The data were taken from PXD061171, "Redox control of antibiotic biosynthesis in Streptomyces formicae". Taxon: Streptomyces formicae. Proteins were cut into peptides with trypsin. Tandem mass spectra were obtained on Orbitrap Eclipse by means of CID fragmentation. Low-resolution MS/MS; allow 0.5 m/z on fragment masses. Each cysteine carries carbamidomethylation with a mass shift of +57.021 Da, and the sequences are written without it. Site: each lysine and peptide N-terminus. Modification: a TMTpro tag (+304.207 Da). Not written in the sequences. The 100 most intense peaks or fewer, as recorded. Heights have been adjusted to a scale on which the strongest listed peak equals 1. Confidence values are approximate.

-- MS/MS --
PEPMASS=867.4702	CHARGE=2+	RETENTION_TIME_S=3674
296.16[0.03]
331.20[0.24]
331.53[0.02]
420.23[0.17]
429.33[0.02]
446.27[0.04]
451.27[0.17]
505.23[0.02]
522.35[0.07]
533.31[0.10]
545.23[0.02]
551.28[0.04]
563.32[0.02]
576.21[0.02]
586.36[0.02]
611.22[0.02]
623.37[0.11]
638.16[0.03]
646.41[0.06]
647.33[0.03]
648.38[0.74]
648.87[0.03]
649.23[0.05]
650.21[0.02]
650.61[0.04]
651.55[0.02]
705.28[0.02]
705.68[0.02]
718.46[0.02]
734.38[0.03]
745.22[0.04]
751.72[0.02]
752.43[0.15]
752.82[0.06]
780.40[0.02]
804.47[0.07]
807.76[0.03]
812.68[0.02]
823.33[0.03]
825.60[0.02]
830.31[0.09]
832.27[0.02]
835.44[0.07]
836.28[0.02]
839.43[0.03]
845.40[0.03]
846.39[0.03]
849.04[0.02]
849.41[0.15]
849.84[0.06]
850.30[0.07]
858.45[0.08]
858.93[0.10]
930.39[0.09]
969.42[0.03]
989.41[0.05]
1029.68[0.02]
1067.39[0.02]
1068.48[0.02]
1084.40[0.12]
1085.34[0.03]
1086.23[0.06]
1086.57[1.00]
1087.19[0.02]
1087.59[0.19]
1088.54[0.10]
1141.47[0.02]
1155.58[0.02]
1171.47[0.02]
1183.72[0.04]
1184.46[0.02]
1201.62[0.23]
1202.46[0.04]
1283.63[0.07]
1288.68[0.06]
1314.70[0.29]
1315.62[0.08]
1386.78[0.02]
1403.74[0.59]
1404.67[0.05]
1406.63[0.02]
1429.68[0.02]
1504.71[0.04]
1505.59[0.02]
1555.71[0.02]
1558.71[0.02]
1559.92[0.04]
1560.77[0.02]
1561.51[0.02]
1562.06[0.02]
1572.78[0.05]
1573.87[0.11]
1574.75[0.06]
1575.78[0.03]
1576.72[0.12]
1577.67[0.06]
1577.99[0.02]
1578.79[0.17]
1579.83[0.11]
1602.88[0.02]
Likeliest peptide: DIDGVGQVTVDGVR
How sure: 0.99
PTMs: only the fixed ones | Molecular formula: C67[13C]7H125N19[15N]2O26 | Calculated monoisotopic mass: 1732.9280 Da | Precursor mass error: -1.3 ppm | Bonds covered: 11 of 13 | Protein: RND multidrug efflux transporter, Acriflavin resistance protein (KY5_2148c, A0A291Q6M6) | Measured neutral mass: 1732.926 Da | Order not fixed by the main ion series: G6-Q7, G12-V13
Assignments:
m/z 331.20: y3+
m/z 420.23: b1+
m/z 446.27: y4+
m/z 505.23: a2+
m/z 533.31: b2+
m/z 545.23: y5+
m/z 646.41: y6+
m/z 647.33: y6+ M+1
m/z 648.38: b3+
m/z 804.47: b5+
m/z 858.45: prec-H2O++
m/z 930.39: y9+
m/z 989.41: b7+
m/z 1029.68: y10+
m/z 1086.57: y11+
m/z 1201.62: y12+
m/z 1202.46: y12+ M+1
m/z 1288.68: b10+
m/z 1314.70: y13+
m/z 1315.62: y13+ M+1
m/z 1403.74: b11+
m/z 1404.67: b11+ M+1
m/z 1559.92: b13+
m/z 1560.77: b13+ M+1